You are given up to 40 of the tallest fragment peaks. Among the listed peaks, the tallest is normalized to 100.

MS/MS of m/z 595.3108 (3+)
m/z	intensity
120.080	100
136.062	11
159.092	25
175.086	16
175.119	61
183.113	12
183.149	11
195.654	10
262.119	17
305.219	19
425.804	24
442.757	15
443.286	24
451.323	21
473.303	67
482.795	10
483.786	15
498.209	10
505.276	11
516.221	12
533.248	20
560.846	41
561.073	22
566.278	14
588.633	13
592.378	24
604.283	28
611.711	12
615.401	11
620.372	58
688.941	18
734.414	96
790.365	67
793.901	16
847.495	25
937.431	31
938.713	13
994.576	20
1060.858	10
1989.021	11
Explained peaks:
immonium F: 120.080
immonium W: 159.092
y1: 175.119
FN internal: 262.119
b2: 473.303
y4-NH3: 516.221
y4: 533.248
a3: 592.378
y5: 604.283
b3: 620.372
b4: 734.414
y6: 790.365
b5: 847.495
y7: 937.431
b6: 994.576
First choice: [TMTpro]-PAFNLFWAGWDR
Conf.: very high
Other possibilities: none in contention
Mods: a TMTpro tag on the N-terminus | Elemental formula: C81[13C]7H119N19[15N]2O19 | Calculated mass: 1782.9167 Da | Intensity explained: 63% | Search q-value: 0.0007 | Protein: Protease 1 (P15636) | Position in protein: 330-341 | Taxon: Achromobacter lyticus | Observed mass: 1782.911 Da | Peptide ends: one end was not made by the enzyme | Order not fixed by the main ion series: P1-A2, G9-D11

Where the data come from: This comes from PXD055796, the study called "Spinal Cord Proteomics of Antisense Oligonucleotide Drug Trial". Species sampled: Homo sapiens. The sample: run type: fraction series; material: spinal cord tissue; extract: high-pH reversed-phase peptide fraction; fraction: 43. Enzyme: trypsin. Acquisition: HCD on Orbitrap Astral.